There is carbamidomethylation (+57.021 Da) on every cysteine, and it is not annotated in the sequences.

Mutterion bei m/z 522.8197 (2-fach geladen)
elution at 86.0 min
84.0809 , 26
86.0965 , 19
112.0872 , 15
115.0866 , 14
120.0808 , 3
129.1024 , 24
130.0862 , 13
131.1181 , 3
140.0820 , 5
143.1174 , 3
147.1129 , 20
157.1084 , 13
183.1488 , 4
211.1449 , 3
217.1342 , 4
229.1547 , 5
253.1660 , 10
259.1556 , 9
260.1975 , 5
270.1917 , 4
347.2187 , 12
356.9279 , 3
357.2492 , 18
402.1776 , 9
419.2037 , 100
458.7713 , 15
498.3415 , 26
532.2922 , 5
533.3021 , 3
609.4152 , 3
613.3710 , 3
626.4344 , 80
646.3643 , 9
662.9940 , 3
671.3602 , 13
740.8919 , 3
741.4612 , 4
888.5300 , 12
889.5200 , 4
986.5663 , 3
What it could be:
#1 RFDLRPLK, probability 99%
Elemental formula: C48H81N15O11 | Calculated monoisotopic mass: 1043.6240 Da | Intensity explained: 71% | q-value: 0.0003 | Measured neutral mass: 1043.625 Da
What each peak is:
| m/z | ion |
|---|---|
| 84.0809 | immonium K-NH3 |
| 86.0965 | immonium L/I |
| 112.0872 | immonium R-NH3 |
| 120.0808 | immonium F |
| 129.1024 | y1-H2O |
| 130.0862 | y1-NH3 |
| 147.1129 | y1 |
| 183.1488 | internal PL-CO |
| 211.1449 | internal PL |
| 260.1975 | y2 |
| 270.1917 | internal LR |
| 357.2492 | y3 |
| 402.1776 | b3-NH3 |
| 419.2037 | b3 |
| 532.2922 | b4 |
| 626.4344 | y5 |
| 671.3602 | b5-NH3 |
| 741.4612 | y6 |
| 888.5300 | y7 |

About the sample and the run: Sample conditions: organism: Helicobacter pylori. Protein digestion was performed with trypsin.